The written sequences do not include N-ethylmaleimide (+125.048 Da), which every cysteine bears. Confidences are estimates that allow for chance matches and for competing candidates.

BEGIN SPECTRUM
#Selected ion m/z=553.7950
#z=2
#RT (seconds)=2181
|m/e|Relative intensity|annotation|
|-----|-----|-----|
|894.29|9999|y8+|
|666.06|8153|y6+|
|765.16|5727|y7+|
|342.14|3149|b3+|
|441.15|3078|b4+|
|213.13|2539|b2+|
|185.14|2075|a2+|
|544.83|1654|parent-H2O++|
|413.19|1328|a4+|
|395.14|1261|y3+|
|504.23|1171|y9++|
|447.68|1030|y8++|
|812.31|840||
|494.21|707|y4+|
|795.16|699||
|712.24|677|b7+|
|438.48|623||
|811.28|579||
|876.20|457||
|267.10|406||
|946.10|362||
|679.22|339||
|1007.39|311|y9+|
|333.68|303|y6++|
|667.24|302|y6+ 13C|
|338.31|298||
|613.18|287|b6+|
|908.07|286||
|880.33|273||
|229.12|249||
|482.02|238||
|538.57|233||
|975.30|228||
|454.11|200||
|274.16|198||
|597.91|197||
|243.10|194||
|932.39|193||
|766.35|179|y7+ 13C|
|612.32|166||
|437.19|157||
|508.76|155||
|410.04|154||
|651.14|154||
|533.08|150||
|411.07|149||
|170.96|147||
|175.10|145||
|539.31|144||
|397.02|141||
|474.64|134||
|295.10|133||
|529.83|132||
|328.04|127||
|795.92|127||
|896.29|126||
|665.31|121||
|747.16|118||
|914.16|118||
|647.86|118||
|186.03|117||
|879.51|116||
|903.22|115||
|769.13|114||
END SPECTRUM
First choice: VLEVN[+0.9840]GVGYR
Confidence in the match: confident
Elemental formula: C49H79N13O16
Share of listed intensity explained: 81%
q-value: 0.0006
Measured neutral mass: 1105.575 Da
Order not shown by the fragments: N5-G6, G8-R10

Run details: The peptides result from digestion with trypsin. Fragmentation by CID; spectra measured on Orbitrap Fusion Lumos. Fragment tolerance: 0.5 m/z.